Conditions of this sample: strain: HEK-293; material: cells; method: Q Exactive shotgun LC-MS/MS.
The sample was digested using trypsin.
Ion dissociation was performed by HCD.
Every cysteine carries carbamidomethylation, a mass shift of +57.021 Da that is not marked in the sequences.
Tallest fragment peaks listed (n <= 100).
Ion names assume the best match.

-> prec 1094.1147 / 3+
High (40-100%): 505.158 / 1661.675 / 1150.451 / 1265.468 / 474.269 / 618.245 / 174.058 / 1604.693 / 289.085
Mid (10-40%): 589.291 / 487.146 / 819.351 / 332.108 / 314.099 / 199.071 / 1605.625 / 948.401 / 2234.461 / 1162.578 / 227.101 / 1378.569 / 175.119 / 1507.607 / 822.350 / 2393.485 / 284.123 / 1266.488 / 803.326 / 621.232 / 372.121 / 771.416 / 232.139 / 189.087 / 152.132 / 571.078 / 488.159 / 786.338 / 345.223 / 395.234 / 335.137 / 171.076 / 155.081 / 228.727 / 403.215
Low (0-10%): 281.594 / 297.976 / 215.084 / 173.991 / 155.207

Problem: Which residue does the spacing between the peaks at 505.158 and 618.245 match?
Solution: The step is 113.087; leucine or isoleucine (L/I) has residue mass 113.084 and matches it.

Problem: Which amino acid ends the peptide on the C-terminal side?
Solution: Residue: arginine (R).

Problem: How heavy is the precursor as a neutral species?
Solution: 3279.322 Da, i.e. (m/z − 1.00728) × 3.

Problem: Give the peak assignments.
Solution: [(175.119, "y1 +R"), (232.139, "y2 +G"), (345.223, "y3 +L"), (474.269, "y4 +E"), (589.291, "y5 +D"), (819.351, "y7 +DD"), (948.401, "y8 +E"), (1150.451, "y10 +SD"), (1265.468, "y11 +D"), (1378.569, "y12 +L"), (1507.607, "y13 +E"), (1661.675, "y15 +GP"), (174.058, "b1 +[Acetyl]-M"), (289.085, "b2 +D"), (505.158, "b4 +TD"), (618.245, "b5 +L"), (822.350, "y15-H2O++"), (372.121, "b3-H2O"), (487.146, "b4-H2O"), (155.081, "int GP"), (227.101, "int PE"), (284.123, "int GPE"), (314.099, "int DTD-H2O"), (332.108, "int DTD"), (335.137, "int GNY")]

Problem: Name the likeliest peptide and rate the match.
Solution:
* [Acetyl]-MDTDLYDEFGNYIGPELDSDEDDDELGR	99%

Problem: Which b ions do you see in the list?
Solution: b1, b2, b4 and b5.

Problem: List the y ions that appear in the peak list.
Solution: y1, y2, y3, y4, y5, y7, y8, y10, y11, y12, y13 and y15.

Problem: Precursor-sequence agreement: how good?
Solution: Expected m/z 1094.1139; deviation +0.8 ppm.